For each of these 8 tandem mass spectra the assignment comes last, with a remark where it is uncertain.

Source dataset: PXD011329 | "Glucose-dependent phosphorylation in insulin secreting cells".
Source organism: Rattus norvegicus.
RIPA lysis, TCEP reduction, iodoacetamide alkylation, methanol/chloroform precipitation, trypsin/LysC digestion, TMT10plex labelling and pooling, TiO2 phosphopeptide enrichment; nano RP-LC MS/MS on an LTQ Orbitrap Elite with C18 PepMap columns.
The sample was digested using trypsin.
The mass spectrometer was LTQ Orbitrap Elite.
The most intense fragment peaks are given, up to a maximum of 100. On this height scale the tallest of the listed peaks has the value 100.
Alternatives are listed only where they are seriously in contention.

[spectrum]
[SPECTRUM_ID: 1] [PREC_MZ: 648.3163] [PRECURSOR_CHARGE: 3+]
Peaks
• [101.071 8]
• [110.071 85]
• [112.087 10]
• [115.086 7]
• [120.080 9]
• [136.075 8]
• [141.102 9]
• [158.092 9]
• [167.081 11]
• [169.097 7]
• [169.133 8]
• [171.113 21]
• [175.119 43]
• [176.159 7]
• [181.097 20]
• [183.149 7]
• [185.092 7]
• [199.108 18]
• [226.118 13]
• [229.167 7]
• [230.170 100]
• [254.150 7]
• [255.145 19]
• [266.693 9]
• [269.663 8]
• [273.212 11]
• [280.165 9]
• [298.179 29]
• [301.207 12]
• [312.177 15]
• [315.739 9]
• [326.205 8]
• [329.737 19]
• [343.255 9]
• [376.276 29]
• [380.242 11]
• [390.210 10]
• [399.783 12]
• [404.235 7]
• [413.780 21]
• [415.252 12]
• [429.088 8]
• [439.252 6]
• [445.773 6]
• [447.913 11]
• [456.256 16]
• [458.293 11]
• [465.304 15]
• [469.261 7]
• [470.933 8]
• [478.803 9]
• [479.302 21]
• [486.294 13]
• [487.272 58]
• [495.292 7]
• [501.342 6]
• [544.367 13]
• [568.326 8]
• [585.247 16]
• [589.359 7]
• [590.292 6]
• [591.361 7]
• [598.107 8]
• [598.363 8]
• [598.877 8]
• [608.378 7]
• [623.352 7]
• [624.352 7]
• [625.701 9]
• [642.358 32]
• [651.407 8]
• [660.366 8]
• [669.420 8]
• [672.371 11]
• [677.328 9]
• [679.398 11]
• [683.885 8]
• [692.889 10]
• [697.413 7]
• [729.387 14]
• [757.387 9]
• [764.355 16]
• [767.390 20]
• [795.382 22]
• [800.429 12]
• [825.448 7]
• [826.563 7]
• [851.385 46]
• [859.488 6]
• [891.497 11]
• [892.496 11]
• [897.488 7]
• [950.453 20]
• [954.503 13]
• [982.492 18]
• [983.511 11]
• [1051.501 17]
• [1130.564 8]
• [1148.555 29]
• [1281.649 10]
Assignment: [TMT6plex]-SST[Phospho]PLPTVSSSAENTR (probable) / [TMT6plex]-SS[Phospho]TPLPTVSSSAENTR (outside chance)
Too few site-determining ions to place the modification firmly.
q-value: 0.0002
From protein: Lamina-associated polypeptide 2, isoform beta (Tmpo, Q62733)
Location: 157-172
Precursor neutral mass: 1941.927 Da
Peak identities for the leading candidate: 112.09 -> immonium R-17; 158.09 -> y1-17; 175.12 -> y1; 230.17 -> tag ion; 390.21 -> y3; 404.24 -> b2; 487.27 -> b3-98; 585.25 -> b3; 590.29 -> y5; 677.33 -> y6; 697.41 -> b5-98; 764.36 -> y7; 767.39 -> a5; 795.38 -> b5; 851.39 -> y8; 950.45 -> y9; 1051.50 -> y10; 1148.56 -> y11

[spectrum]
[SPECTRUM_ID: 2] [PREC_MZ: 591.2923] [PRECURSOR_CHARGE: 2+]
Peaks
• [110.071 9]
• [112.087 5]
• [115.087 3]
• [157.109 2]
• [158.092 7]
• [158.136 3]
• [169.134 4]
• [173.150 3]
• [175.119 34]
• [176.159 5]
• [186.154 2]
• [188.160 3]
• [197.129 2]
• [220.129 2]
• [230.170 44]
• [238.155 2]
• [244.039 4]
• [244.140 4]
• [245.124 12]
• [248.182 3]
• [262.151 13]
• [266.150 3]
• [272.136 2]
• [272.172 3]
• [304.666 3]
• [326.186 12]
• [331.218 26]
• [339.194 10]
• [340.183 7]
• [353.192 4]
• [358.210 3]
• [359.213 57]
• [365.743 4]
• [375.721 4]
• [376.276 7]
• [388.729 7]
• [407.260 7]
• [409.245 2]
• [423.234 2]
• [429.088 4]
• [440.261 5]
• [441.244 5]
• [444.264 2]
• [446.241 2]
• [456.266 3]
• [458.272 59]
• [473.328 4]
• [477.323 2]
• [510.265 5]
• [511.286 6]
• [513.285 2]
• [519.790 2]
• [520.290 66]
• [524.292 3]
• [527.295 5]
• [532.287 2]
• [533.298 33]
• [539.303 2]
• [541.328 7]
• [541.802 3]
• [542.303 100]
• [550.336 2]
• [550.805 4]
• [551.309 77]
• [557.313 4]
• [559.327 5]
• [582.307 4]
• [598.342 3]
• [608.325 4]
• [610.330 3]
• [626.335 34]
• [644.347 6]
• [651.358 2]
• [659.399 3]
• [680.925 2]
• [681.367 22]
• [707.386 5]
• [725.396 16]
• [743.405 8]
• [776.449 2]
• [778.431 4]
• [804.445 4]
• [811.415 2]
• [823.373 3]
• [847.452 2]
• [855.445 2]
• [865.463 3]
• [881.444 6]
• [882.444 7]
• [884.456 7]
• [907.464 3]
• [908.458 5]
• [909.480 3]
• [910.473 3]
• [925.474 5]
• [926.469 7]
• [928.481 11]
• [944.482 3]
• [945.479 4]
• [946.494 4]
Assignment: [TMT6plex]-ESPTVS[Phospho]PR (favoured) / [TMT6plex]-EPTS[Phospho]PVSR (outside chance) / [TMT6plex]-ESPT[Phospho]VSPR (outside chance)
From protein: Alpha-protein kinase 3 (Alpk3, D3ZH28)
Location: 1168-1175
Precursor neutral mass: 1180.570 Da
Peak identities for the leading candidate: 112.09 -> immonium R-17; 157.11 -> y1-18; 158.09 -> y1-17; 175.12 -> y1; 230.17 -> tag ion; 272.17 -> y2; 331.22 -> a1; 359.21 -> b1; 440.26 -> y4-98; 446.24 -> b2; 542.30 -> precursor-98^2; 626.34 -> b4-18; 644.35 -> b4; 725.40 -> b5-18; 743.41 -> b5; 823.37 -> y7; 909.48 -> b7-98

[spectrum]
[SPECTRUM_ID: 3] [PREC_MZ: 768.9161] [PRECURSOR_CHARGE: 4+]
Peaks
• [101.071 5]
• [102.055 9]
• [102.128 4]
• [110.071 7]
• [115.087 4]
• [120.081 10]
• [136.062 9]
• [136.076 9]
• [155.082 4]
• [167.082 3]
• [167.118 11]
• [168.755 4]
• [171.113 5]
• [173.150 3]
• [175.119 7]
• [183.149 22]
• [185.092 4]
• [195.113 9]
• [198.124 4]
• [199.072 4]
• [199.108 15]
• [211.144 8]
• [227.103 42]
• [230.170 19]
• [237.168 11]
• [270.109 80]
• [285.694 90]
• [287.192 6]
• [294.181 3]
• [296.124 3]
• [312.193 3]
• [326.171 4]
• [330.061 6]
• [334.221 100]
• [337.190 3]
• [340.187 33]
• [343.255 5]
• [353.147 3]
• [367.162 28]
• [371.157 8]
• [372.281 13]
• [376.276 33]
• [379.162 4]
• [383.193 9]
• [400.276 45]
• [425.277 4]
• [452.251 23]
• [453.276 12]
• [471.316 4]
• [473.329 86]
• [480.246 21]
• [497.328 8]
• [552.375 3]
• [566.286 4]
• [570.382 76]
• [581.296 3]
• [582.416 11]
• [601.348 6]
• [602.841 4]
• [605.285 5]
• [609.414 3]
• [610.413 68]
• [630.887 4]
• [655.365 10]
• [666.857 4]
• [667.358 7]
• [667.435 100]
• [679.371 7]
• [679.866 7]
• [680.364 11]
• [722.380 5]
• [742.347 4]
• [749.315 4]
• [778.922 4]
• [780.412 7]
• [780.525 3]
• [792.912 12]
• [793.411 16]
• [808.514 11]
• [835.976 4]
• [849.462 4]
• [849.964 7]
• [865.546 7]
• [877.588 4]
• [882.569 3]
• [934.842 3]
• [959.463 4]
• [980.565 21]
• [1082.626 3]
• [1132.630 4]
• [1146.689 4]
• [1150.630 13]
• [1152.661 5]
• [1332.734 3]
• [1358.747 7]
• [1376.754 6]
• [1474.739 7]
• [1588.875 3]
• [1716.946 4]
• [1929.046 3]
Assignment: [TMT6plex]-GIPLPTGDTS[Phospho]PEPELLPGDPLPPPK[TMT6plex] (favoured) / [TMT6plex]-GIPLPTGDT[Phospho]SPEPELLPGDPLPPPK[TMT6plex] (outside chance)
Too few site-determining ions to place the modification firmly.
From protein: Eukaryotic translation initiation factor 3 subunit G (Eif3g, Q5RK09)
Location: 33-57
Precursor neutral mass: 3071.635 Da
Peak identities for the leading candidate: 102.06 -> immonium E; 155.08 -> internal-PG; 167.12 -> internal-PP-28; 171.11 -> internal-PT-28; 183.15 -> internal-IP-28; 195.11 -> internal-PP; 199.11 -> internal-PT; 211.14 -> internal-IP; 227.10 -> internal-PE; 230.17 -> tag ion; 237.17 -> y2^2; 270.11 -> internal-PGD; 285.69 -> y3^2; 287.19 -> b1; 294.18 -> internal-LPT-18; 312.19 -> internal-LPT; 326.17 -> internal-DPL; 334.22 -> y4^2; 340.19 -> internal-PEL; 367.16 -> internal-PGDP; 371.16 -> internal-PTGD; 372.28 -> a2; 376.28 -> y1; 383.19 -> internal-LPGD; 400.28 -> b2; 473.33 -> y2; 480.25 -> internal-PGDPL; 497.33 -> b3; 552.38 -> y3-18; 566.29 -> internal-PEPEL; 570.38 -> y3; 581.30 -> internal-PLPTGD; 582.42 -> a4; 610.41 -> b4; 667.44 -> y4; 679.37 -> internal-PEPELL; 780.53 -> y5; 808.51 -> b6; 980.57 -> b8; 1150.63 -> b10-98

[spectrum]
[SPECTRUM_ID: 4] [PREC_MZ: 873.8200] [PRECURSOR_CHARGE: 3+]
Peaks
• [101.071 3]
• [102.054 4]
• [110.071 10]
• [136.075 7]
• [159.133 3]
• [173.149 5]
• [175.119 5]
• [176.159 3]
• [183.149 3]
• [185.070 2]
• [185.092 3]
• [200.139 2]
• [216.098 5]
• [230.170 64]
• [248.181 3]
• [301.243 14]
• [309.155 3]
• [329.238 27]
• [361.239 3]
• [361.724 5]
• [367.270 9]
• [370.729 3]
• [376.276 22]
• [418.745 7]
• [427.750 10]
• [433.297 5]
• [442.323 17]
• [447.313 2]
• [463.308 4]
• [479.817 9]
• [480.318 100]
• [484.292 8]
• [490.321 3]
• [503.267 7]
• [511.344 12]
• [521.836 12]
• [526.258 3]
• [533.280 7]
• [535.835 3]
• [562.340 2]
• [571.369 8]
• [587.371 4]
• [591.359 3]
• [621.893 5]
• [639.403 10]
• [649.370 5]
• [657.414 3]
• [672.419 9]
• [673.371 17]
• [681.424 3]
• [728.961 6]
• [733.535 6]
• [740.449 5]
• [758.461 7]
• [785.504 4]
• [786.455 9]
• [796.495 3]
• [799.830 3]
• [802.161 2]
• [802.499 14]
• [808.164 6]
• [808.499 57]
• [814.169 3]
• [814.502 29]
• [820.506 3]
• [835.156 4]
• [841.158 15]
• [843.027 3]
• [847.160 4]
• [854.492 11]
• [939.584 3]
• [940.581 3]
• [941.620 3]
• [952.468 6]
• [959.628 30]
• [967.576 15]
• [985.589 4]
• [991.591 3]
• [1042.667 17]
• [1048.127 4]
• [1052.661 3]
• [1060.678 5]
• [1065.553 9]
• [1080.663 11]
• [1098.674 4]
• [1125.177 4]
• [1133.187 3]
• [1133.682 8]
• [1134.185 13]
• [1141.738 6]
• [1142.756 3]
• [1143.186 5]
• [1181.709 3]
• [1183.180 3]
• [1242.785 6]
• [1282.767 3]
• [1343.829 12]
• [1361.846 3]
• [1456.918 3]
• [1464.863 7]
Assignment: [TMT6plex]-VISQT[Phospho]NLITTVT[Phospho]PEK[TMT6plex]K[TMT6plex] (favoured) / [TMT6plex]-VIS[Phospho]QTNLITTVT[Phospho]PEK[TMT6plex]K[TMT6plex] (outside chance)
Too few site-determining ions to place the modification firmly.
Precursor neutral mass: 2618.438 Da
Peak identities for the leading candidate: 101.07 -> immonium Q; 102.05 -> immonium E; 216.10 -> internal-SQ; 230.17 -> tag ion; 301.24 -> a1; 329.24 -> b1; 367.27 -> y2^2; 376.28 -> y1; 442.32 -> b2; 480.32 -> y4^2; 511.34 -> b3-18; 521.84 -> y5-98^2; 571.37 -> y6-98^2; 621.89 -> y7-98^2; 639.40 -> b4-18; 657.41 -> b4; 672.42 -> y8-98^2; 728.96 -> y9-98^2; 733.54 -> y2; 740.45 -> b5-98; 785.50 -> y10-98^2; 841.16 -> precursor-98^3; 854.49 -> b6-98; 941.62 -> y4-18; 952.47 -> b6; 959.63 -> y4; 967.58 -> b7-98; 1042.67 -> y5-98; 1065.55 -> b7; 1080.66 -> b8-98; 1141.74 -> y6-98; 1181.71 -> b9-98; 1242.79 -> y7-98; 1282.77 -> b10-98; 1343.83 -> y8-98; 1456.92 -> y9-98

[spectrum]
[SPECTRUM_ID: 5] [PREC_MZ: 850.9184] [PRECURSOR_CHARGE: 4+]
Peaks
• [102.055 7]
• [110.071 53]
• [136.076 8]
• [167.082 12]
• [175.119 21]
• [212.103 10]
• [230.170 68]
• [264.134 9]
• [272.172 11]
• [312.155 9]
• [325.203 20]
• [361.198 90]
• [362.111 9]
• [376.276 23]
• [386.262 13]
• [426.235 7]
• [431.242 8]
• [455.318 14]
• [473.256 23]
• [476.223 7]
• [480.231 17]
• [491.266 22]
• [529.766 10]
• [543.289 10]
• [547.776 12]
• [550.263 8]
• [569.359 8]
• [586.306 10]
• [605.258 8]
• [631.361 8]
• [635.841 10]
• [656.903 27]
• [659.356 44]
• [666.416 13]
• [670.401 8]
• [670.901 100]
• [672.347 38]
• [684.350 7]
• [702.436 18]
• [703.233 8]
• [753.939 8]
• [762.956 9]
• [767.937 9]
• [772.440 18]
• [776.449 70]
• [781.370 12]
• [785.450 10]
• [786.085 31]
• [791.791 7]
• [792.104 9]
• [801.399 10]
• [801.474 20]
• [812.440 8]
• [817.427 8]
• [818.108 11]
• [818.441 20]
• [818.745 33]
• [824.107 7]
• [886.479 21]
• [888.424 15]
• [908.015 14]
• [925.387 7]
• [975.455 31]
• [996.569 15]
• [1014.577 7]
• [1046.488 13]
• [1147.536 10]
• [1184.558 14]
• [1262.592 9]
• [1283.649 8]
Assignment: [TMT6plex]-SSSPALNPK[TMT6plex]PNPPS[Phospho]PEDTASSEPVDWR (secure)
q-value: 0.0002
From protein: Similar to human chromosome 6 open reading frame 132 (C9h6orf132, A0A8I6A9H1)
Location: 436-462
Precursor neutral mass: 3399.644 Da
Peak identities: 102.06 -> immonium E; 175.12 -> y1; 212.10 -> internal-NP; 230.17 -> tag ion; 312.16 -> internal-PVD; 361.20 -> y2; 362.11 -> internal-PPS[Phospho]; 455.32 -> internal-PK[TMT6plex]; 473.26 -> b3-18; 476.22 -> y3; 491.27 -> b3; 569.36 -> internal-NPK[TMT6plex]; 631.36 -> a5; 659.36 -> b5; 666.42 -> internal-NPK[TMT6plex]P; 670.90 -> b9^2; 672.35 -> y5; 703.23 -> internal-PPS[Phospho]PED; 767.94 -> b11-17^2; 772.44 -> b6; 776.45 -> b11^2; 886.48 -> b7; 888.42 -> y7; 908.02 -> b14-98^2; 925.39 -> y16^2; 975.46 -> y8; 1046.49 -> y9; 1147.54 -> y10

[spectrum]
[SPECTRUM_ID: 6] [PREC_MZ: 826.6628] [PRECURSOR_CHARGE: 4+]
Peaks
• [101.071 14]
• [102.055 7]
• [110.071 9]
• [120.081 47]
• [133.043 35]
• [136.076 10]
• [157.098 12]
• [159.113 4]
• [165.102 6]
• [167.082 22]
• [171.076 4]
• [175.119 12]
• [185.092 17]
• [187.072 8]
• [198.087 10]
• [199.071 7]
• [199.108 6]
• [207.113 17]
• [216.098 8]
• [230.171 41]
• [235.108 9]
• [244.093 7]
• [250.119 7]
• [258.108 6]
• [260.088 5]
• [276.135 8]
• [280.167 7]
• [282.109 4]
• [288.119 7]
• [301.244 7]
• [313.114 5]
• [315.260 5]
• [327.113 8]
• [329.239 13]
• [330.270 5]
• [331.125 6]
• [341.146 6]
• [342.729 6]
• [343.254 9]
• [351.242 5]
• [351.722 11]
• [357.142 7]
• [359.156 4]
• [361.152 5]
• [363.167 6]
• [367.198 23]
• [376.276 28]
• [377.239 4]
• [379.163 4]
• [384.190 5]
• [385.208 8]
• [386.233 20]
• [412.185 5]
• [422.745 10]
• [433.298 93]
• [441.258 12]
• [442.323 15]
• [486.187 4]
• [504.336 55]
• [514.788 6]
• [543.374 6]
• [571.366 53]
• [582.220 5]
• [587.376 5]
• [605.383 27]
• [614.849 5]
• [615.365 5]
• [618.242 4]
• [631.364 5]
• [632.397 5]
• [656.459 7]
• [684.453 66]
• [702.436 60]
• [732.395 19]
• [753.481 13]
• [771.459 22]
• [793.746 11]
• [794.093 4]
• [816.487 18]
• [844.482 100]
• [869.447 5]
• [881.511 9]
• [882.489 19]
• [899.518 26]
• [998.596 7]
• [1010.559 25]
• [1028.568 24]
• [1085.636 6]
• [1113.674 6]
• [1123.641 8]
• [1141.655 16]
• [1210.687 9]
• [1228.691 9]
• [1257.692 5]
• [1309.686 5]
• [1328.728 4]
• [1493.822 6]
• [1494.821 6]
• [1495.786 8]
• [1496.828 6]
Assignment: [TMT6plex]-VLELC[Carbamidomethyl]PSISFQSTGEAGDSVQS[Phospho]PTAGK[TMT6plex] (secure)
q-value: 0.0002
From protein: Splicing factor, arginine/serine-rich 14 (Predicted) (Sugp2, A6KA71)
Location: 817-843
Precursor neutral mass: 3302.622 Da
Peak identities: 101.07 -> immonium Q; 102.06 -> immonium E; 120.08 -> immonium F; 133.04 -> immonium C(cam); 157.10 -> internal-PS-28; 167.08 -> internal-PS-18; 185.09 -> internal-PS; 187.07 -> internal-GE; 198.09 -> internal-QS-18; 199.11 -> internal-PT; 207.11 -> internal-SF-28; 216.10 -> internal-QS; 230.17 -> tag ion; 235.11 -> internal-SF; 244.09 -> internal-AGD; 258.11 -> internal-GEA; 260.09 -> internal-GDS; 276.14 -> internal-FQ; 288.12 -> internal-TGE; 301.24 -> a1; 329.24 -> b1; 331.13 -> internal-AGDS; 351.72 -> y5^2; 359.16 -> internal-TGEA; 363.17 -> internal-SFQ; 376.28 -> y1; 385.21 -> internal-PSIS; 386.23 -> y6-98^2; 433.30 -> y2; 442.32 -> b2; 504.34 -> y3; 543.37 -> a3; 571.37 -> b3; 587.38 -> y4-18; 605.38 -> y4; 656.46 -> a4; 684.45 -> b4; 702.44 -> y5; 771.46 -> y6-98; 816.49 -> a5; 844.48 -> b5; 899.52 -> y7-98; 1010.56 -> b7-18; 1028.57 -> b7; 1123.64 -> b8-18; 1141.66 -> b8; 1228.69 -> b9

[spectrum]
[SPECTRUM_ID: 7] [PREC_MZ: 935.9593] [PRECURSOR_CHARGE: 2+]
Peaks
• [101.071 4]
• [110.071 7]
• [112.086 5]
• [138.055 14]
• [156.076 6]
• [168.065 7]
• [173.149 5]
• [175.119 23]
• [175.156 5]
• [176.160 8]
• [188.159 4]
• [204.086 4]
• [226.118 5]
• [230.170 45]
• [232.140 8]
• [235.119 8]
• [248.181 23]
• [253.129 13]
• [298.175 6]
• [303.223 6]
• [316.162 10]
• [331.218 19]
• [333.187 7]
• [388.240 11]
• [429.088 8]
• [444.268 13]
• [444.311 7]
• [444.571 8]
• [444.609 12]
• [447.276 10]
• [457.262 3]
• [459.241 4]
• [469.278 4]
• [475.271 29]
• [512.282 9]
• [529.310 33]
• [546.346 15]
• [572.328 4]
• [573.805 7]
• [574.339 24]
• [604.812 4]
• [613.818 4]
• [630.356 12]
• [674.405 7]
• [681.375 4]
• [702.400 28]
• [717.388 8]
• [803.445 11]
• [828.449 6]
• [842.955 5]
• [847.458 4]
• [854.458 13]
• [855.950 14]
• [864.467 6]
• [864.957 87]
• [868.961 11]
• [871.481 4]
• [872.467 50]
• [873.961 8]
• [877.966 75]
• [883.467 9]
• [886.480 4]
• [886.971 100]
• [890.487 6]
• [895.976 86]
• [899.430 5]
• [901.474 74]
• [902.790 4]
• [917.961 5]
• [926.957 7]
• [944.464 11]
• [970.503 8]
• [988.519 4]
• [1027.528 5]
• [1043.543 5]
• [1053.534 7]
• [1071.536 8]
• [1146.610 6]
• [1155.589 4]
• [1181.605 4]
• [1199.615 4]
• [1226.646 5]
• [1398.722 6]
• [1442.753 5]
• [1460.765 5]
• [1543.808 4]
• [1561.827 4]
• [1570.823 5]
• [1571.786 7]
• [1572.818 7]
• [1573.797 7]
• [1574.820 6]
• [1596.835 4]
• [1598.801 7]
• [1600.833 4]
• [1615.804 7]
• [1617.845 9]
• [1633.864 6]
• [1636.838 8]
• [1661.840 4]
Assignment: [TMT6plex]-TGSVQTS[Phospho]PSSTPVTGR (secure)
From protein: Regulating synaptic membrane exocytosis protein 2 (Rims2, Q9JIS1)
Location: 1100-1115
Precursor neutral mass: 1869.904 Da
Peak identities: 101.07 -> immonium Q; 112.09 -> immonium R-17; 175.12 -> y1; 230.17 -> tag ion; 232.14 -> y2; 298.18 -> internal-TPV; 303.22 -> a1; 316.16 -> y3-17; 331.22 -> b1; 333.19 -> y3; 388.24 -> b2; 447.28 -> a3; 457.26 -> b3-18; 475.27 -> b3; 512.28 -> y5-17; 529.31 -> y5; 546.35 -> a4; 574.34 -> b4; 630.36 -> y6; 674.41 -> a5; 702.40 -> b5; 717.39 -> y7; 803.45 -> b6; 872.47 -> b7-98; 883.47 -> y9-18; 886.97 -> precursor-98^2; 901.47 -> y9; 926.96 -> precursor-18^2; 970.50 -> y10-98; 1071.54 -> y11-98

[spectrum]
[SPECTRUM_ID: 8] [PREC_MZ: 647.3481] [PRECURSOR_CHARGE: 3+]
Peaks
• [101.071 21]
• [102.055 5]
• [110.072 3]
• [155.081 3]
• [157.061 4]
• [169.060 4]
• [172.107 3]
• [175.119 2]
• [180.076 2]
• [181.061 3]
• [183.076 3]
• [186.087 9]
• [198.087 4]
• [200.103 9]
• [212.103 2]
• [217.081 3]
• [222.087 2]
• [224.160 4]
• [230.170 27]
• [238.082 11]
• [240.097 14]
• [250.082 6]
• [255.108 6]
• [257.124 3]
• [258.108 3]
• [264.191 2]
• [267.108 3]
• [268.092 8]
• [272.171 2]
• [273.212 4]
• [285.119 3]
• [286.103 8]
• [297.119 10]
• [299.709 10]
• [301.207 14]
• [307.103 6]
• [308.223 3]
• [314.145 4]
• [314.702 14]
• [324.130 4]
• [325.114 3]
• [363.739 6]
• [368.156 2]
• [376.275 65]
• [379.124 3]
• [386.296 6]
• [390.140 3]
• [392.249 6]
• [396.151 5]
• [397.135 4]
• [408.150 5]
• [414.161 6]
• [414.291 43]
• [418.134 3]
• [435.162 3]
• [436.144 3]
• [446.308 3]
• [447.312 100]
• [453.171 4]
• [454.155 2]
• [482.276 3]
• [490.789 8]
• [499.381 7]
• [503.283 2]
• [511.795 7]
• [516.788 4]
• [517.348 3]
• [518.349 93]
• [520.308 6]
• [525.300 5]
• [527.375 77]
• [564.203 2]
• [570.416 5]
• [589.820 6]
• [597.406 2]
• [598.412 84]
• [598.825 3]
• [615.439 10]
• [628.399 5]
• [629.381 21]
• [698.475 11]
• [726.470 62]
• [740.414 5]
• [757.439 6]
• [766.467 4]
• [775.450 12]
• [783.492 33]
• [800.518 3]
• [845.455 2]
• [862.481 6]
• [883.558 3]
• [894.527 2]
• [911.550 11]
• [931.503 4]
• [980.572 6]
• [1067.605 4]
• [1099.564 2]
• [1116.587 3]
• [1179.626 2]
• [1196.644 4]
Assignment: [TMT6plex]-ALLAQGQS[Phospho]SEQAAK[TMT6plex] (secure)
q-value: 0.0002
From protein: Protein deacetylase HDAC6 (Hdac6, A0A8I6GM68)
Location: 933-946
Precursor neutral mass: 1939.022 Da
Peak identities: 101.07 -> immonium Q; 102.06 -> immonium E; 172.11 -> internal-AQ-28; 186.09 -> internal-QG; 200.10 -> internal-AQ; 217.08 -> internal-SE; 224.16 -> y2^2; 230.17 -> tag ion; 240.10 -> internal-EQ-18; 257.12 -> internal-AQG; 258.11 -> internal-EQ; 273.21 -> a1; 301.21 -> b1; 314.15 -> internal-QGQ; 376.28 -> y1; 386.30 -> a2; 414.29 -> b2; 447.31 -> y2; 499.38 -> a3; 518.35 -> y3; 527.38 -> b3; 570.42 -> a4; 598.41 -> b4; 628.40 -> y4-18; 629.38 -> y4-17; 698.48 -> a5; 726.47 -> b5; 757.44 -> y5-18; 766.47 -> b6-17; 775.45 -> y5; 783.49 -> b6; 845.46 -> y6-17; 862.48 -> y6; 883.56 -> a7; 894.53 -> b7-17; 911.55 -> b7; 931.50 -> y7-98; 980.57 -> b8-98; 1067.61 -> b9-98; 1116.59 -> y9-98; 1196.64 -> b10-98